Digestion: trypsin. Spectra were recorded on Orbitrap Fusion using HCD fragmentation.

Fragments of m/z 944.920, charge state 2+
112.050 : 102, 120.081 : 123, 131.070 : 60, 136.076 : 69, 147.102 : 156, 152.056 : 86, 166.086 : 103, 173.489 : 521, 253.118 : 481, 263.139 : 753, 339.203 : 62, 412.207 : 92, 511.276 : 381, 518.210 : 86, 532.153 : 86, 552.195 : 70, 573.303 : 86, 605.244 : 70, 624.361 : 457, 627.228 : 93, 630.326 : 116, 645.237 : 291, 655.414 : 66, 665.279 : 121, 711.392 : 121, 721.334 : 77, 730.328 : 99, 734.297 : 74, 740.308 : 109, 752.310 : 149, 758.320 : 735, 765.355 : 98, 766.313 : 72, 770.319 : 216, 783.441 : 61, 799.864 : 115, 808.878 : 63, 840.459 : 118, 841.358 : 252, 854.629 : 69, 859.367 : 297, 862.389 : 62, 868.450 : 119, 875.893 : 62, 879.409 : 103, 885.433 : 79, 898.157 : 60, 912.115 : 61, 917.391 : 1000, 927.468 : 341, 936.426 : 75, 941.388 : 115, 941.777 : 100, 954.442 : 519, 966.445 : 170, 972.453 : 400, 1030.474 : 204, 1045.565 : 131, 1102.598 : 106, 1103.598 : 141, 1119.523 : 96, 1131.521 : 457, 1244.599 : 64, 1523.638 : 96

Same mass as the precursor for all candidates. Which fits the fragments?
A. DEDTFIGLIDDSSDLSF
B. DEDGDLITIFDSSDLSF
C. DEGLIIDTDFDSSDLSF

Answer: B
Matching b and y ions: 5 for A, 14 for B and 7 for C.

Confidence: 99%
Fragment matches:
166.086,y1
253.118,y2
770.319,y7
917.391,y8
1030.474,y9
1131.521,y10
1244.599,y11
532.153,b5
645.237,b6
758.320,b7
859.367,b8
972.453,b9
1119.523,b10
1523.638,b14
752.310,y7-18
627.228,b6-18
740.308,b7-18
841.358,b8-18
954.442,b9-18
730.328,a7
120.081,immonium F